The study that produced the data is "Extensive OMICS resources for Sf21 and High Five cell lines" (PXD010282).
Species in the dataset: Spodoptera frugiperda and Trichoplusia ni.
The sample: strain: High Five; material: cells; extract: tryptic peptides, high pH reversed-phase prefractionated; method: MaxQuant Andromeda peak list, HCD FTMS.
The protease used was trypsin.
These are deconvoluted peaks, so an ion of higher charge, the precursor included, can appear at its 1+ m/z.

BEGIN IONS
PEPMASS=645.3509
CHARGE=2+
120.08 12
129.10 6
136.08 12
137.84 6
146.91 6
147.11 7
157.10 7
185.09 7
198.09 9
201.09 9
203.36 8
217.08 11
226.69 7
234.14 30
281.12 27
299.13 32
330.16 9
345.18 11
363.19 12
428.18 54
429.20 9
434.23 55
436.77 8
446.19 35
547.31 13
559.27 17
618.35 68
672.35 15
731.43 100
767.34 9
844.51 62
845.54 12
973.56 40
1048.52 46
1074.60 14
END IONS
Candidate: [Carbamyl]-ATTELLALAESK, 90%
Formula: C55H96N14O21
Calculated mass: 1288.6874 Da
Precursor error: -0.2 ppm
Explained intensity: 76%
Bond coverage: 10 of 11
Precursor neutral mass: 1288.687 Da
Marked peaks: 129.10 = y1-18; 147.11 = y1; 198.09 = b2-18; 201.09 = int. AE; 217.08 = int. ES; 234.14 = y2; 299.13 = b3-18; 345.18 = y3-18; 363.19 = y3; 428.18 = b4-18; 434.23 = y4; 446.19 = b4; 547.31 = y5; 559.27 = b5; 618.35 = y6; 672.35 = b6; 731.43 = y7; 844.51 = y8; 973.56 = y9; 1074.60 = y10